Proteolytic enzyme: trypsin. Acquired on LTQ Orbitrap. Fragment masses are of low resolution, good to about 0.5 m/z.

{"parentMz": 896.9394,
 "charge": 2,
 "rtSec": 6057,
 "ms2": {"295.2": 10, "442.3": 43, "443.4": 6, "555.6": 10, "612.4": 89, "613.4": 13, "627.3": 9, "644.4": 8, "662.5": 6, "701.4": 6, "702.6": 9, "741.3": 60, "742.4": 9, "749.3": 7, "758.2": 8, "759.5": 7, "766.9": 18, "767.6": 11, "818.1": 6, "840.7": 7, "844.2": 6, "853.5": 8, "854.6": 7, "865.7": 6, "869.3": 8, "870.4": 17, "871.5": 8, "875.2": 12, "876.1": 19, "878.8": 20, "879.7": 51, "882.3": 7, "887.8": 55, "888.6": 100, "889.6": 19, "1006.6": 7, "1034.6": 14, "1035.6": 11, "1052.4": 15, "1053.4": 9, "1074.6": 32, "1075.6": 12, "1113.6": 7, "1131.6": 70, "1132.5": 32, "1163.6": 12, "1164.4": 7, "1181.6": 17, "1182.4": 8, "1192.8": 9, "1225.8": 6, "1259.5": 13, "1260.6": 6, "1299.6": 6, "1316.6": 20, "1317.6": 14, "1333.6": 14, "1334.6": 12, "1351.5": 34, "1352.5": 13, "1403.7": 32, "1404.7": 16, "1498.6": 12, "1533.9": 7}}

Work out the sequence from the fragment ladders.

The precursor is at m/z 896.9394, its charge is 2+, and its neutral mass is 1791.864 Da.

With water plus a proton (19.018) as the starting point, the y ladder from the C-terminus reads:
y2 295.2: +276.2 = a gap that fits E + F, or E + M(+15.99), or L/I + Y (order open)
y3 442.3: +147.1 = F
y4 555.6: +113.3 = L/I
y5 612.4: +56.8 = G
y6 741.3: +128.9 = E
y7 888.6: +147.3 = F
y8 1074.6: +186.0 = W
y9 1131.6: +57.0 = G
y10 1259.5: +127.9 = K/Q
y11 1316.6: +57.1 = G
y12 1403.7: +87.1 = S
What is left from the last y ion to MH+: 389.2 = a gap, not read here

b series, N-terminal residue first, counted from a proton (1.007):
b? 662.5: +661.5 = a gap, not read here
b? 1052.4: +389.9 = a gap, not read here
b? 1181.6: +129.2 = E
b? 1351.5: +169.9 = a gap that fits A + V, or G + L/I (order open)
b? 1498.6: +147.1 = F
Delta mass, final b ion to full peptide (MH+ minus water): 276.3 = a gap that fits E + F, or E + M(+15.99), or L/I + Y (order open)

So far the sequence reads (389.2 Da)SG(K/Q)GWFEGLF(276.2 Da), with masses in place of the unread parts. I and L are not distinguished.

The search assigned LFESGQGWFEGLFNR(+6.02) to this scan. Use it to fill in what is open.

LFE weighs 389.195, for the gap of 389.2.
NR(+6.02) weighs 276.164, for the gap of 276.2.
Whole peptide: calculated 1791.868 Da, measured 1791.864.

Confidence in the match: very strong
Explained peaks: 295.2 = y2; 442.3 = y3; 443.4 = y3+i; 555.6 = y4; 612.4 = y5; 613.4 = y5+i; 644.4 = b6-H2O; 662.5 = b6; 701.4 = b7-H2O; 702.6 = y12^2; 741.3 = y6; 742.4 = y6+i; 766.9 = y13^2; 840.7 = y14^2; 887.8 = precursor-H2O^2; 888.6 = y7; 889.6 = y7+i; 1034.6 = b9-H2O; 1035.6 = b9-H2O+i; 1052.4 = b9; 1053.4 = b9+i; 1074.6 = y8; 1075.6 = y8+i; 1113.6 = y9-H2O; 1131.6 = y9; 1132.5 = y9+i; 1163.6 = b10-H2O; 1181.6 = b10; 1182.4 = b10+i; 1259.5 = y10; 1260.6 = y10+i; 1299.6 = y11-NH3; 1316.6 = y11; 1317.6 = y11+i; 1333.6 = b12-H2O; 1334.6 = b12-H2O+i; 1351.5 = b12; 1352.5 = b12+i; 1403.7 = y12; 1404.7 = y12+i; 1498.6 = b13